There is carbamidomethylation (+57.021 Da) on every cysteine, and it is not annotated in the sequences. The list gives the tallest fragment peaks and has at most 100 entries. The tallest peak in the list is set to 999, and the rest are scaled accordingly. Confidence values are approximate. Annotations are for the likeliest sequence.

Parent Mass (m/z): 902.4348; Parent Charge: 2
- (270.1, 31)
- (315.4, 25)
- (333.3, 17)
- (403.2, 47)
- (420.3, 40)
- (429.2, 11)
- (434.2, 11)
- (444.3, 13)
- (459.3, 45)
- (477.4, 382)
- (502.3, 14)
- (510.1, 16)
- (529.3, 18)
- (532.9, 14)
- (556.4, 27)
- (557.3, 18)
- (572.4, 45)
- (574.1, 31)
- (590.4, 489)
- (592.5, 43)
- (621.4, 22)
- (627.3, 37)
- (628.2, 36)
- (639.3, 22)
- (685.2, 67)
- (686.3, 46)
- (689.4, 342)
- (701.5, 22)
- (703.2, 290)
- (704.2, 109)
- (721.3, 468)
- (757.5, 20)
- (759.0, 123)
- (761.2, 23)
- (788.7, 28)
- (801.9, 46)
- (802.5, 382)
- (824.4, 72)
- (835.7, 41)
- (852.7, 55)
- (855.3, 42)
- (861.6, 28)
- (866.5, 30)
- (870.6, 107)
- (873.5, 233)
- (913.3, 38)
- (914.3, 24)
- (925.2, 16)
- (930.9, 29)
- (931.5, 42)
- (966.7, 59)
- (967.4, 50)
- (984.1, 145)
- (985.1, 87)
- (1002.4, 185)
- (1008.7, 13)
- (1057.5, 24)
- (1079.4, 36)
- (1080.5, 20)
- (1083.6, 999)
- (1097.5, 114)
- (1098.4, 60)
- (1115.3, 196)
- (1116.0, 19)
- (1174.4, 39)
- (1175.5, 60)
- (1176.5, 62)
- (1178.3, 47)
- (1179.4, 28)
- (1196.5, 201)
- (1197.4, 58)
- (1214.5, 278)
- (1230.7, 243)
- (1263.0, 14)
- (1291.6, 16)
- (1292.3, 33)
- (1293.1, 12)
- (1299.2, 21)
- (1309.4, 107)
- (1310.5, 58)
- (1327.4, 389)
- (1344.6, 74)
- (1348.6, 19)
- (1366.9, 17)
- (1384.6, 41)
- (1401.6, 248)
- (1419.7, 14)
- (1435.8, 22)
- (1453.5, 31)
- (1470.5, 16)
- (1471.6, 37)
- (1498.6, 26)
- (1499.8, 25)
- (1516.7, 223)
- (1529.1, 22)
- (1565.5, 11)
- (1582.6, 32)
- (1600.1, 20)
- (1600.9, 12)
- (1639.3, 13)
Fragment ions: {"b2-H2O": 270.1, "y4": 420.3, "y5": 477.4, "y6-H2O": 572.4, "b5": 574.1, "y6": 590.4, "y7": 689.4, "y14++": 701.5, "b6-H2O": 703.2, "b6": 721.3, "y15++": 759.0, "y8": 802.5, "y16++": 824.4, "y9": 873.5, "b8-H2O": 913.3, "b9": 1002.4, "y11": 1083.6, "b10-H2O": 1097.5, "b10": 1115.3, "b11-H2O": 1196.5, "b11-H2O isotope": 1197.4, "b11": 1214.5, "y12": 1230.7, "b12": 1327.4, "y13": 1344.6, "b13": 1384.6, "y14": 1401.6, "b14": 1471.6, "y15": 1516.7}
Likeliest peptide: [+42.0106]-NMDGNM[+15.9949]PLALVIGSEGK, probability 80%; another sequence or form, probability 20%
Observed mass: 1802.855 Da

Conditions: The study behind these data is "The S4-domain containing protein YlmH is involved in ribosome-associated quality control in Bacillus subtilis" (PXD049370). In terms of species, the sample is from Bacillus subtilis subsp. subtilis str. 168. FLAG-tagged protein pulled down with anti-FLAG M2 beads from LB-grown cells, SDS-PAGE, in-gel trypsin digestion, C18 cleanup; Easy-nLC 1200, 50 cm C18 column, 60 min gradient, Q Exactive Plus, HCD, label-free. The peptides come from proteins digested with trypsin. Spectra from Q Exactive Plus. MS2 resolution: low (0.5 m/z tolerance).